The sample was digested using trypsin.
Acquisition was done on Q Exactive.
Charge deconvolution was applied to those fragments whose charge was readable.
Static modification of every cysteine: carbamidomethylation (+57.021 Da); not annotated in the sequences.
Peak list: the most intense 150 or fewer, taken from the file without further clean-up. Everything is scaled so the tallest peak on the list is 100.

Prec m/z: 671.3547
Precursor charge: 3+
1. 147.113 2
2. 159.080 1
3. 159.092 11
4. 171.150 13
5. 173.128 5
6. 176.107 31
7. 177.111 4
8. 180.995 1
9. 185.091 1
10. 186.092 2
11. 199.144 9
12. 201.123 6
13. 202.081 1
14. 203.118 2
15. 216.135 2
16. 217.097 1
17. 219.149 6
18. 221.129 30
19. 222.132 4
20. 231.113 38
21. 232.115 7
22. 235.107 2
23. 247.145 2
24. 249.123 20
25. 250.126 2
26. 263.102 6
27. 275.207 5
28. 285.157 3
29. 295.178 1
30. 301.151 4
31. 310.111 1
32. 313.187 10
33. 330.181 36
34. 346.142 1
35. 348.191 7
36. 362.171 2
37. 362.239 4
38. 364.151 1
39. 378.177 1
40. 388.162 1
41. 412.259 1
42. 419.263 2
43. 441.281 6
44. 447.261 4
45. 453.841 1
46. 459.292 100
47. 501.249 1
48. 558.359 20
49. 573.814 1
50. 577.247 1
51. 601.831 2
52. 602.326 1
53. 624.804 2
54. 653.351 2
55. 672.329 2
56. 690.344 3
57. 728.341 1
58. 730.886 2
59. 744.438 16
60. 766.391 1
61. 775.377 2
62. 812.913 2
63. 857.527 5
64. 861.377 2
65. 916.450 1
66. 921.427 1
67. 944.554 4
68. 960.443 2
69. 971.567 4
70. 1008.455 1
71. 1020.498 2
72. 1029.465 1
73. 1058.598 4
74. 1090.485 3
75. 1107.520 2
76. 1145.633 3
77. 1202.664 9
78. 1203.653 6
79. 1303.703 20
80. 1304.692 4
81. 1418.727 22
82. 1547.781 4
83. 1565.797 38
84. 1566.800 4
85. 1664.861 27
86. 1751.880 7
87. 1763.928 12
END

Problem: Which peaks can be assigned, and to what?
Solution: 147.11 y1 +K, 275.21 y2 +K, 362.24 y3 +S, 459.29 y4 +P, 558.36 y5 +V, 744.44 y6 +W, 857.53 y7 +L, 971.57 y8 +N, 1058.60 y9 +S, 1145.63 y10 +S, 1202.66 y11 +G, 601.83 y11(2+), 1303.70 y12 +T, 1418.73 y13 +D, 1565.80 y14 +F, 1664.86 y15 +V, 1763.93 y16 +V, 249.12 b2 +FT, 348.19 b3 +V, 447.26 b4 +V, 441.28 y4-H2O, 1547.78 y14-H2O, 231.11 b2-H2O, 330.18 b3-H2O, 221.13 a2, 419.26 a4, 171.15 internal VV-CO, 173.13 internal TV-CO, 185.09 internal PS, 199.14 internal VV, 201.12 internal TV, 202.08 internal SN, 216.14 internal SK, 219.15 internal VF-CO, 235.11 internal FD-CO, 247.15 internal VF, 263.10 internal FD, 295.18 internal PSK-H2O, 313.19 internal PSK, 346.14 internal FDT-H2O, 362.17 internal VFD, 364.15 internal FDT, 501.25 internal SNLW, 159.09 W immonium, 222.13 a2 13C, 232.12 b2-H2O 13C, 250.13 b2 13C, 1566.80 y14 13C

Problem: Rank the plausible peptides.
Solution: FTVVFDTGSSNLWVPSKK [99%]

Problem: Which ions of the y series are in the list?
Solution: y1, y2, y3, y4, y5, y6, y7, y8, y9, y10, y11, y12, y13, y14, y15 and y16.

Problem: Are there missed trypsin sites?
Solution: The peptide has 1, after K17.

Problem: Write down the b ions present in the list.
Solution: b2, b3 and b4.